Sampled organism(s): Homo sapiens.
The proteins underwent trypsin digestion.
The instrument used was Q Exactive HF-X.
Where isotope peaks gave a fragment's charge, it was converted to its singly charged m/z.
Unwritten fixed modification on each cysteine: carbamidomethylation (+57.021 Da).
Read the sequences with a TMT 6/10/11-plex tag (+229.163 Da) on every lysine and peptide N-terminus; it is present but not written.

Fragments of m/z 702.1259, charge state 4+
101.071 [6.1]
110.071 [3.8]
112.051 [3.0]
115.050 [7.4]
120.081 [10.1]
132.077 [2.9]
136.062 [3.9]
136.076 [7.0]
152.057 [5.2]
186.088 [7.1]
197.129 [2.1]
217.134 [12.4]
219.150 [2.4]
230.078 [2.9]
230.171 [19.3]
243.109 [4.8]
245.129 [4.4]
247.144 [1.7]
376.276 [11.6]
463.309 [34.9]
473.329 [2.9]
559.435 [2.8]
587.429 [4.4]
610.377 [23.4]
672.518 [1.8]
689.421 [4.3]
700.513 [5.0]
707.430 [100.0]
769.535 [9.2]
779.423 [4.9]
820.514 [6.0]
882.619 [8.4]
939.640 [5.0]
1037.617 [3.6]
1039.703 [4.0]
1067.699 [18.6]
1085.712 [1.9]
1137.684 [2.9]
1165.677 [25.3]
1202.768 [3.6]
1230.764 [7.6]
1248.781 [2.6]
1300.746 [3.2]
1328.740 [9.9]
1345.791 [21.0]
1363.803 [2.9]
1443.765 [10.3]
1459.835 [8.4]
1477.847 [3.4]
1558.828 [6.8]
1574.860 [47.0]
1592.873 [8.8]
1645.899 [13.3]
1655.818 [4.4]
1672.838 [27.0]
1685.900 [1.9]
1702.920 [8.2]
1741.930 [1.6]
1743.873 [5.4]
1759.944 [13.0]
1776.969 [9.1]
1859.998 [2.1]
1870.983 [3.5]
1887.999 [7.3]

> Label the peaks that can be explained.
376.28,y1
463.31,y2
610.38,y3
707.43,y4
820.51,y5
587.43,b1
700.51,b2
1037.62,b5
1165.68,b6
1328.74,b7
1443.77,b8
1672.84,b10
1743.87,b11
689.42,y4-H2O
769.54,b3-H3PO4
882.62,b4-H3PO4
939.64,b5-H3PO4
1067.70,b6-H3PO4
1230.76,b7-H3PO4
1345.79,b8-H3PO4
1459.84,b9-H3PO4
1574.86,b10-H3PO4
1655.82,b10-NH3
1645.90,b11-H3PO4
1702.92,b12-H3PO4
1759.94,b13-H3PO4
1888.00,b14-H3PO4
559.44,a1
672.52,a2
1137.68,a6
1300.75,a7
115.05,int. GG
186.09,int. GQ
217.13,int. PF-CO
230.08,int. DN
243.11,int. GGQ
245.13,int. PF
101.07,immonium Q
120.08,immonium F
136.08,immonium Y
230.17,tag ion

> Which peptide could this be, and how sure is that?
KLS(+79.97)LGQYDNDAGGQLPFSK
Conf.: confident
Alternatives: none in contention